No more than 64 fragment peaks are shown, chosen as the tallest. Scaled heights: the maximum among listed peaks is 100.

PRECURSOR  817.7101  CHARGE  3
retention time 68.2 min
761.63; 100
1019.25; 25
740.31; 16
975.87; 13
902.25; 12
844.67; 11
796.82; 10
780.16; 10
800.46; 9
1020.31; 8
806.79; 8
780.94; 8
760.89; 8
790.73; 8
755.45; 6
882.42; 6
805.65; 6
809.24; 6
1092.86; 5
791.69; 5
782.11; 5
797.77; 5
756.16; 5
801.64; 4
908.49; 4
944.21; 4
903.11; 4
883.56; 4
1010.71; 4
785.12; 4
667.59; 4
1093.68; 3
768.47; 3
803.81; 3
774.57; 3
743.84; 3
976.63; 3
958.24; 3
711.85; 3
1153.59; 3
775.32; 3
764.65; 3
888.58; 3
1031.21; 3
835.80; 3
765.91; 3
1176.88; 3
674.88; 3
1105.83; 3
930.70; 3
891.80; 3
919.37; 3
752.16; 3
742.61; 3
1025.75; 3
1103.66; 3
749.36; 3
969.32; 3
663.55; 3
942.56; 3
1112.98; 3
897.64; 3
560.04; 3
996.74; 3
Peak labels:
  780.16 y21(3+)
  844.67 y15(2+)
  882.42 y8
  883.56 y8 isotope
  902.25 y16(2+)
  975.87 y17(2+)
  1019.25 y18(2+)
First choice: LGPM(ox)SFDSDDEVFLGNSFSSKR
Confidence in the match: 90%
PTMs: oxidation on M4 | Calculated monoisotopic mass: 2450.1060 Da | Share of listed intensity explained: 19% | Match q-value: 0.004 | Measured neutral mass: 2450.108 Da

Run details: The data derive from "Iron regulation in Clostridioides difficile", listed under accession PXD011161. The material is from Clostridioides difficile 050-P50-2011. The sample: material: cells (cytoplasmic proteome); genotype: wild type; treatment: low iron; dose: 0.2 µM iron; time: exponential growth phase; medium: Clostridium difficile minimal medium (CDMM). Digestion was done with trypsin. The peptide ions were fragmented by CID; the mass spectrometer was LTQ Orbitrap Elite. The fragment scans are low resolution (about ±0.5 m/z).